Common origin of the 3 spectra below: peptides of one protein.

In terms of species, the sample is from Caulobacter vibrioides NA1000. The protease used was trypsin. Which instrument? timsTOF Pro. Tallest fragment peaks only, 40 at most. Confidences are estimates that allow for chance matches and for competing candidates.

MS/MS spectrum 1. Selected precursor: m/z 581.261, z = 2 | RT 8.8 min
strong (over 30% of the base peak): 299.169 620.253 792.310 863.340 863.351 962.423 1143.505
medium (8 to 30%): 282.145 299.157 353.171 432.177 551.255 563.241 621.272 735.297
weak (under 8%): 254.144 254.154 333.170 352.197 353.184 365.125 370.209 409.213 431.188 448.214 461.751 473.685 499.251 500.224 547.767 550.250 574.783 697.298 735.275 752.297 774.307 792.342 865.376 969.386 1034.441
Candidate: QAVAGDGDSADR (secure, 99%)
Fragment annotation: y4 at 448.214, y5 at 563.241, y6 at 620.253, y7 at 735.297, y8 at 792.310, y9 at 863.351, y9(2+) at 432.177, y10 at 962.423, b3 at 299.169, b4 at 370.209, y4-17 at 431.188, y8-18 at 774.307, b3-17 at 282.145, b4-18 at 352.197, b4-17 at 353.184, b5-18 at 409.213, b11-18 at 969.386

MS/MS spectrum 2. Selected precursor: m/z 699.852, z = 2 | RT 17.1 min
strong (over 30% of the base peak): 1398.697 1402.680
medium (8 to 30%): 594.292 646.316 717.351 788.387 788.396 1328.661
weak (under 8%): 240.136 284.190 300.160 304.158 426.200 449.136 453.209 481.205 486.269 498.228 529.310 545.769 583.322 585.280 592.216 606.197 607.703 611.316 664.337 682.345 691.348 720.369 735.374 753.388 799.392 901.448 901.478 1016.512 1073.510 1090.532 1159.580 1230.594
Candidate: APASGNLAAPSSAER (secure, 99%)
Fragment annotation: y2 at 304.158, y6 at 646.316, y7 at 717.351, y8 at 788.387, y9 at 901.478, y12 at 1159.580, y13 at 1230.594, y14(2+) at 664.337, b3 at 240.136, b6 at 498.228, b7 at 611.316, b8 at 682.345, b9 at 753.388, b6-17 at 481.205, b7-17 at 594.292, b9-18 at 735.374, a7 at 583.322, prec-17(2+) at 691.348, prec at 1398.697

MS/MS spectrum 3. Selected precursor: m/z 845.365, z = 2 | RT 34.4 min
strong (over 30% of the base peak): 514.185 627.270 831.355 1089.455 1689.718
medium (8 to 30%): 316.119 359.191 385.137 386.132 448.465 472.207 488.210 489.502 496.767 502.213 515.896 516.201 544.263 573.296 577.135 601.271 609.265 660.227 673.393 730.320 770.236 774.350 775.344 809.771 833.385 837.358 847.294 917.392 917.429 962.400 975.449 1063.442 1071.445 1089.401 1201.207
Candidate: VSEADVEEGFIGADDH (secure, 99%)
Fragment annotation: y3 at 386.132, y5 at 514.185, y6 at 627.270, y7 at 774.350, y8 at 831.355, y10 at 1089.455, b5 at 502.213, b6 at 601.271, b7 at 730.320, b10 at 1063.442, y6-18 at 609.265, y10-18 at 1071.445, prec at 1689.718

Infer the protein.
Translation initiation factor IF-2 (infB, Q9AC25).

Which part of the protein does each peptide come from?
APASGNLAAPSSAER (53-67), QAVAGDGDSADR (383-394), VSEADVEEGFIGADDH (484-499).

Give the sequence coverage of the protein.
4% (43 of 1009 residues).